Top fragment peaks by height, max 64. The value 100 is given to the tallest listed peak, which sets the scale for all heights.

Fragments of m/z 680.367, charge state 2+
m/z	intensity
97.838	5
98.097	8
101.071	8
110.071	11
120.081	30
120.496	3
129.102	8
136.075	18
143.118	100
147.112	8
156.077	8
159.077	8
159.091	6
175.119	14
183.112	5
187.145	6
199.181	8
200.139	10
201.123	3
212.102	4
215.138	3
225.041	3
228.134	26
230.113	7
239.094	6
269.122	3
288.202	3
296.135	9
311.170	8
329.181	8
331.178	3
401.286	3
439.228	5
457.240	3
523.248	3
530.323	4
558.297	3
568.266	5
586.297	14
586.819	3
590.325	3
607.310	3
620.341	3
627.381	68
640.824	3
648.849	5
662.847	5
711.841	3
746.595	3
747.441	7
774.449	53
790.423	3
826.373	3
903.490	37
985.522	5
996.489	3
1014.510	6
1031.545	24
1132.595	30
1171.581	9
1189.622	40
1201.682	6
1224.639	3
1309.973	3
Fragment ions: [(175.119, "y(1) +R"), (288.202, "y(2) +L"), (401.286, "y(3) +I"), (530.323, "y(4) +E"), (627.381, "y(5) +P"), (774.449, "y(6) +F"), (903.490, "y(7) +E"), (1031.545, "y(8) +Q"), (1132.595, "y(9) +T"), (1189.622, "y(10) +G"), (228.134, "b(2) +[Carbamidomethyl]-LG"), (329.181, "b(3) +T"), (457.240, "b(4) +Q"), (311.170, "b(3)-H2O"), (439.228, "b(4)-H2O"), (568.266, "b(5)-H2O"), (143.118, "a(1)"), (200.139, "a(2)"), (159.077, "int GT"), (212.102, "int TQ-H2O"), (230.113, "int TQ"), (101.071, "imm(Q)"), (120.081, "imm(F)")]
Top hit: [Carbamidomethyl]-LGTQEFPEILR (80%) / another sequence or form (20%)

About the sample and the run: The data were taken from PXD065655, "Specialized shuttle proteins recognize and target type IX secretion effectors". The material is from Flavobacterium johnsoniae. Sample conditions: strain: CJ1827 (streptomycin-resistant derivative of ATCC 17061); material: cell lysate; medium: Casitone Yeast Extract (CYE); extract: anti-GFP co-immunoprecipitation after DSSO cross-linking. Enzymatic digestion was performed using trypsin. Measured on Q Exactive Plus. Peaks come from MaxQuant's processed lists, in which most multiply charged fragments are given as 1+.